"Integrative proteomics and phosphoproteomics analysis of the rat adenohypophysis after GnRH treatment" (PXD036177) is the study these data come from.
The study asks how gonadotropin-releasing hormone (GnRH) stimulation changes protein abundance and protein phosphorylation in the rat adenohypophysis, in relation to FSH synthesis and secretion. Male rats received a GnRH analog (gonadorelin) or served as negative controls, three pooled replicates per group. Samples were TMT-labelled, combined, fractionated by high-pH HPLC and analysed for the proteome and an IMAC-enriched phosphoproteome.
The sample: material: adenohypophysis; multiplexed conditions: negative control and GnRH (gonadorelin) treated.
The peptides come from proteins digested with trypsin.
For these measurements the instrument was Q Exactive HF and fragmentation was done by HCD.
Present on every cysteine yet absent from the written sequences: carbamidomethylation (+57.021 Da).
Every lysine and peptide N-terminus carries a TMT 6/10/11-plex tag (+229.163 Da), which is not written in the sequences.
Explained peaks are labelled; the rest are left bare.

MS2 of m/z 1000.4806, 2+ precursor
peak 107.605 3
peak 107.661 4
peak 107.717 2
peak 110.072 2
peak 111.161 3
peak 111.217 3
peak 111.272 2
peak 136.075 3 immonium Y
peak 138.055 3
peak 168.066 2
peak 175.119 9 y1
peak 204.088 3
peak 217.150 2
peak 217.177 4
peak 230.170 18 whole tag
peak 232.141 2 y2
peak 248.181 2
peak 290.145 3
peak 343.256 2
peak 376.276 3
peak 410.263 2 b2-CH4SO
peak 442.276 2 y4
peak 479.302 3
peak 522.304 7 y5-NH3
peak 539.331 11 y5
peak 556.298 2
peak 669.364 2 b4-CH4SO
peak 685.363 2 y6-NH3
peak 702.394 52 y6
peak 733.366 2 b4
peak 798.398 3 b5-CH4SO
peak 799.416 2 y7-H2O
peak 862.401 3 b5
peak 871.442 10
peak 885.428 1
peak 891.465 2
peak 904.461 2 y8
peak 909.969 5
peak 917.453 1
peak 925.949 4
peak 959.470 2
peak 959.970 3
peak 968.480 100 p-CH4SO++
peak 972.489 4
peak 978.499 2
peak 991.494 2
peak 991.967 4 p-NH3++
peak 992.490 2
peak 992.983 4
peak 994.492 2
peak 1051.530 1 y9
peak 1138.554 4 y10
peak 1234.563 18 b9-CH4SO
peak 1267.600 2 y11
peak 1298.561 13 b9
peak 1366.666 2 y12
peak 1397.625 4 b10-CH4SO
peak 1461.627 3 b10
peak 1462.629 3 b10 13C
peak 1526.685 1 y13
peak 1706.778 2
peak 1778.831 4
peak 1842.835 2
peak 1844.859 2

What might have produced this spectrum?
  PM[Oxidation]CVESFSDYPPLGR (highly likely)
  P[Oxidation]MCVESFSDYPPLGR (less likely)
Same sequence; the site is what is uncertain.

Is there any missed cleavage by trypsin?
No.

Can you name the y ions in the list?
y1, y2, y4, y5, y6, y8, y9, y10, y11, y12 and y13.

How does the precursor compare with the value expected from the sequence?
The computed m/z is 1000.4764; the error is therefore +4.2 ppm.

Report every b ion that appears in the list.
b4, b5, b9 and b10.